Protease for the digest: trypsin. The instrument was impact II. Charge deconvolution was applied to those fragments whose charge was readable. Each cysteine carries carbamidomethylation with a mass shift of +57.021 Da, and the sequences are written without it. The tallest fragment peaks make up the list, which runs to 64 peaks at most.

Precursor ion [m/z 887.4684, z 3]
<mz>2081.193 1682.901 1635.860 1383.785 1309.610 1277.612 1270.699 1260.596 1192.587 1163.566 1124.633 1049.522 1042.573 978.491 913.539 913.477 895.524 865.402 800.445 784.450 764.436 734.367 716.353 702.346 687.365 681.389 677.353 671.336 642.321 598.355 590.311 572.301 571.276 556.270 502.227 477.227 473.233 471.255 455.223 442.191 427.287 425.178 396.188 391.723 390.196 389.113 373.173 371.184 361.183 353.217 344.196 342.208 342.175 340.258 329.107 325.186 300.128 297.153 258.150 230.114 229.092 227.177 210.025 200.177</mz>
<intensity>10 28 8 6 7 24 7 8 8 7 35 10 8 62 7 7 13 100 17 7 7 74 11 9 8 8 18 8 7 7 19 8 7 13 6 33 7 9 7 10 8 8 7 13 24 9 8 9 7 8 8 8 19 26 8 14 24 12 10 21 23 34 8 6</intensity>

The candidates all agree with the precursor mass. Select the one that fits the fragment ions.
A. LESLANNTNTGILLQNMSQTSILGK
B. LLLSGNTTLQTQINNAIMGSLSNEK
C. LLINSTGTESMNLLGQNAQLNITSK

B, that is, LLLSGNTTLQTQINNAIMGSLSNEK.

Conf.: 99%
Assigned peaks: 227.177 -> b2; 229.092 -> internal NN; 230.114 -> y4-H2O^2+; 300.128 -> internal NNA; 340.258 -> b3; 342.175 -> internal INN; 373.173 -> y3-NH3; 390.196 -> y3; 427.287 -> b4; 471.255 -> internal LQTQ; 477.227 -> y4; 572.301 -> y5-H2O; 590.311 -> y5; 598.355 -> b6; 677.353 -> y6; 681.389 -> b7-H2O; 716.353 -> y7-H2O; 734.367 -> y7; 800.445 -> b8; 865.402 -> y8; 895.524 -> b9-H2O; 913.539 -> b9; 978.491 -> y9; 1049.522 -> y10; 1124.633 -> b11-H2O; 1163.566 -> y11; 1260.596 -> y12-NH3; 1270.699 -> b12; 1277.612 -> y12; 1383.785 -> b13; 1682.901 -> b16